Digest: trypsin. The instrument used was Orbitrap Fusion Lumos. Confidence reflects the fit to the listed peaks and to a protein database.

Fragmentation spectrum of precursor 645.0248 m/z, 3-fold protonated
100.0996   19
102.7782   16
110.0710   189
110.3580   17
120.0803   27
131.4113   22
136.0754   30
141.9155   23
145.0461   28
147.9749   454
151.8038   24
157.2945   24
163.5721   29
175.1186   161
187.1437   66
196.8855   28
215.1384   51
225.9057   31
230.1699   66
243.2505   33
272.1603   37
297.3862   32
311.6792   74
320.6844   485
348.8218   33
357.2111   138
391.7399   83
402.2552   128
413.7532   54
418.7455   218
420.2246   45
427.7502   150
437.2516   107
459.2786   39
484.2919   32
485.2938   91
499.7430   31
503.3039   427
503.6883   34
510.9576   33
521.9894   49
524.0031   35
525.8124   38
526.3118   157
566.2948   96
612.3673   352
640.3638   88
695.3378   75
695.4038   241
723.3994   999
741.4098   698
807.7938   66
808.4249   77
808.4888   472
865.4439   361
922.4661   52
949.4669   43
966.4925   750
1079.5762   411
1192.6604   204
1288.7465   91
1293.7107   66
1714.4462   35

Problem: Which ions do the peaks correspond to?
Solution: 175.1186 [y1 +R], 437.2516 [y3 +YV], 566.2948 [y4 +E], 695.3378 [y5 +E], 808.4249 [y6 +L], 865.4439 [y7 +G], 966.4925 [y8 +T], 1079.5762 [y9 +I], 1192.6604 [y10 +L], 1293.7107 [y11 +T], 402.2552 [b2 +(tmt)-TA], 503.3039 [b3 +T], 640.3638 [b4 +H], 320.6844 [b4++], 741.4098 [b5 +T], 427.7502 [b6++ +L], 484.2919 [b7++ +I], 420.2246 [y3-NH3], 949.4669 [y8-NH3], 485.2938 [b3-H2O], 311.6792 [b4-H2O++], 723.3994 [b5-H2O], 418.7455 [b6-H2O++], 525.8124 [b8-H2O++], 612.3673 [a4], 187.1437 [int. TL-CO], 215.1384 [int. TL], 272.1603 [int. ITG], 110.0710 [imm H], 136.0754 [imm Y], 230.1699 [whole tag]

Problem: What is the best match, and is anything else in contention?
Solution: (tmt)-TATHTLITGLEEYVR (firm)

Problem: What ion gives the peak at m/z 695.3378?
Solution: Peak at m/z 695.3378, assigned y5: the last 5 residues (EEYVR), charge 1+.

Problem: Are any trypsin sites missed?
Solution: Zero missed sites.